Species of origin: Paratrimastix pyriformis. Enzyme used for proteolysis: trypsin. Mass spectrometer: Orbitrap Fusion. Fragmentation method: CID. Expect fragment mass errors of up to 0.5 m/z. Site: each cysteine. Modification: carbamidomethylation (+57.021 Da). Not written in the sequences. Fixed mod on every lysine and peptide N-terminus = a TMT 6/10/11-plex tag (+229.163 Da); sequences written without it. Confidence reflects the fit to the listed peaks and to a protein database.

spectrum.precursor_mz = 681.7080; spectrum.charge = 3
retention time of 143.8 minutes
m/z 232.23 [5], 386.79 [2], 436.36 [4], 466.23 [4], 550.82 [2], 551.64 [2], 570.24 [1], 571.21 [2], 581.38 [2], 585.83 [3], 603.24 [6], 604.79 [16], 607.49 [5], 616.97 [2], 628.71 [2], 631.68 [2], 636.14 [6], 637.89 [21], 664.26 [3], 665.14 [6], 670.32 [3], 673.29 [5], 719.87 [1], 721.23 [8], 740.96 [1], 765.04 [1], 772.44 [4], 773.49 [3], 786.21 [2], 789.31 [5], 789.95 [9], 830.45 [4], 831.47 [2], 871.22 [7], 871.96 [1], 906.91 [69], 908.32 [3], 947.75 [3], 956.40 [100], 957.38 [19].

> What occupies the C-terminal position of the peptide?
That is asparagine (N).

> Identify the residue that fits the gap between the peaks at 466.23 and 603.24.
Delta = 137.01; match: histidine (H) (residue mass 137.06).

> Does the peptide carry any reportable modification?
Nope.

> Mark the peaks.
232.23 y2 +VN; 466.23 y4 +YA; 603.24 y5 +H; 830.45 y8 +GGL; 673.29 b5; 772.44 b6 +V; 550.82 b9++ +VND; 607.49 b10++ +L; 664.26 b12++ +GG; 871.22 b15++ +LHY; 906.91 b16++ +A; 956.40 b17++ +V; 831.47 y8 M+1

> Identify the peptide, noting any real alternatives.
STIAAVVNDLGGLHYAVN, 0.99